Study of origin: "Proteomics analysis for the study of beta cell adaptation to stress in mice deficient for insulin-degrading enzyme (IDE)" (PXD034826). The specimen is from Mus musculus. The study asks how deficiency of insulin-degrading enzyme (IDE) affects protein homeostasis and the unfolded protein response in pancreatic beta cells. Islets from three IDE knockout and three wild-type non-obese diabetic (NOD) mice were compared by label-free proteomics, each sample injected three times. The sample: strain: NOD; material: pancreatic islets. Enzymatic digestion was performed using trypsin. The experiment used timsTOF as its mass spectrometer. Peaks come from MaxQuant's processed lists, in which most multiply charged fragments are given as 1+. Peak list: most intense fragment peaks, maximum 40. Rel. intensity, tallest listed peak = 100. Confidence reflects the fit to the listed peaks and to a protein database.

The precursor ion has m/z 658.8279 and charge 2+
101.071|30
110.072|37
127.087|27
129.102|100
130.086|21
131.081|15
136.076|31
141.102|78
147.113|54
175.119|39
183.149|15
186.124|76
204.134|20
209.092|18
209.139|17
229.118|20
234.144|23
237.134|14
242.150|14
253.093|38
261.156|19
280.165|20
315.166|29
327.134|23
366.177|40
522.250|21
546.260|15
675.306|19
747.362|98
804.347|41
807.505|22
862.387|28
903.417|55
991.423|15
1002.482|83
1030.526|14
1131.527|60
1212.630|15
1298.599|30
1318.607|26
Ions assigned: y1+ +R = 175.119; y5+ = 546.260; y6+ +E = 675.306; y7+ +E = 804.347; y8+ +V = 903.417; y9+ +V = 1002.482; y10+ +E = 1131.527; b2+ +K(cam)E = 315.166
Best hit: K(cam)EVVEEAENGR - toss-up; else (cam)-KEVVEEAENGR - toss-up
Observed mass: 1315.641 Da